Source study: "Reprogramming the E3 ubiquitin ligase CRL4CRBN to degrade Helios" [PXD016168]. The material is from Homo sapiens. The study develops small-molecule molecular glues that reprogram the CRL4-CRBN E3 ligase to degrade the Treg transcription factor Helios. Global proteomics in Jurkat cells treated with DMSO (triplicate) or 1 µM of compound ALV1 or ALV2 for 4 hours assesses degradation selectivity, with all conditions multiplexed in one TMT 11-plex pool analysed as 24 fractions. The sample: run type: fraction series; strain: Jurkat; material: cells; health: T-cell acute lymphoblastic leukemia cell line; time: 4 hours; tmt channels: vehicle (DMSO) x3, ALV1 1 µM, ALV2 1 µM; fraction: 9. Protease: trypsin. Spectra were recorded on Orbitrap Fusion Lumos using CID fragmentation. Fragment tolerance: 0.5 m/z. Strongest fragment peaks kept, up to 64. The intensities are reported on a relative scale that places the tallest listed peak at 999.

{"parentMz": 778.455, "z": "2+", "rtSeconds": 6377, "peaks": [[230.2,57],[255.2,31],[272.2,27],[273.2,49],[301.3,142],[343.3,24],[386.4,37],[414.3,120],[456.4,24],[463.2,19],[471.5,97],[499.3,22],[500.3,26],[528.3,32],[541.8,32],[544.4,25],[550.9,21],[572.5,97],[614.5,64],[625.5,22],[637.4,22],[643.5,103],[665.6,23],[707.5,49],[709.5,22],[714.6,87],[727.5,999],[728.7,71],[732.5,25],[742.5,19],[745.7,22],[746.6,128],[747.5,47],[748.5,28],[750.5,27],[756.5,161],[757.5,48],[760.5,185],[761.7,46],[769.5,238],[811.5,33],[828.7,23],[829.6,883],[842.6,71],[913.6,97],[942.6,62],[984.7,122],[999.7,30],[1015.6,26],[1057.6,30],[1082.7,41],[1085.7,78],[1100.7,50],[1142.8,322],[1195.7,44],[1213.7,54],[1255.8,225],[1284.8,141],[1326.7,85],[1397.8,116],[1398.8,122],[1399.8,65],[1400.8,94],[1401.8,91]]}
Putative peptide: (+229.16)-ALGTAADLGTLAPR (confidence 0.99)
Modifications: a TMT 6/10/11-plex tag on the N-terminus
Molecular formula: C65[13C]4H119N18[15N]O21
Intensity explained: 73%
From protein: Leukocyte receptor cluster member 9 (LENG9, Q96B70)
Position in protein: 240-253
Observed mass: 1554.895 Da
Fragment annotation: 727.5 [y7], 829.6 [b7], 1142.8 [y12], 769.5 [precursor-H2O++], 1255.8 [y13], 301.3 [b1], 1284.8 [b12], 984.7 [y10], 414.3 [b2], 643.5 [b5], 572.5 [b4], 471.5 [b3], 913.6 [y9], 714.6 [b6], 1085.7 [y11], 842.6 [y8], 728.7 [y7 13C], 614.5 [y6], 942.6 [b8], 1213.7 [b11], 1100.7 [b10], 273.2 [a1], 1195.7 [b11-H2O], 1082.7 [b10-H2O], 386.4 [a2], 811.5 [b7-H2O], 255.2 [y2-NH3], 999.7 [b9], 272.2 [y2], 544.4 [a4], 456.4 [y4], 343.3 [y3], 709.5 [y7-H2O], 625.5 [b5-H2O]